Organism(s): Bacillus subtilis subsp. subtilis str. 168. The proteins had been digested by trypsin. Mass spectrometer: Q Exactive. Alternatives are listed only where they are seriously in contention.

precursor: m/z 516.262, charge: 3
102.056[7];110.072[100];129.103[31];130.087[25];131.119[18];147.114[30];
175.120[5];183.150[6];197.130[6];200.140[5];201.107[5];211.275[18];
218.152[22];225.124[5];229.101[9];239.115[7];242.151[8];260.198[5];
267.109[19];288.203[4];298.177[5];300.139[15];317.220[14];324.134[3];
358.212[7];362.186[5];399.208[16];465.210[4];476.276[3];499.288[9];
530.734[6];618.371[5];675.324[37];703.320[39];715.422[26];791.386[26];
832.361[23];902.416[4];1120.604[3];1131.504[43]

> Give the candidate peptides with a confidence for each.
HEIEGHEPMAVVAK, probability 99%

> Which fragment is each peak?
110.072: Imm-H, 1131.504: b10, 703.320: b6, 675.324: a6, 129.103: y1-H2O, 147.114: y1, 715.422: y7, 130.087: y1-NH3, 832.361: b7, 218.152: y2, 267.109: b2, 399.208: int(PMAV), 300.139: int(PMA), 317.220: y3, 229.101: int(PM), 102.056: Imm-E, 358.212: y7^2, 239.115: a2, 530.734: b9^2, 618.371: y6, 201.107: int(PM-CO), 200.140: y2-H2O, 362.186: b3-H2O, 465.210: b8^2, 324.134: int(EGH)

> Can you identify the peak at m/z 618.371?
The m/z 618.371 peak is y6, meaning the last 6 residues (MAVVAK), charge 1+.

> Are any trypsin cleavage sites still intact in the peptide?
No.

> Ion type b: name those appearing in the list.
b2, b6, b7, b8, b9 and b10.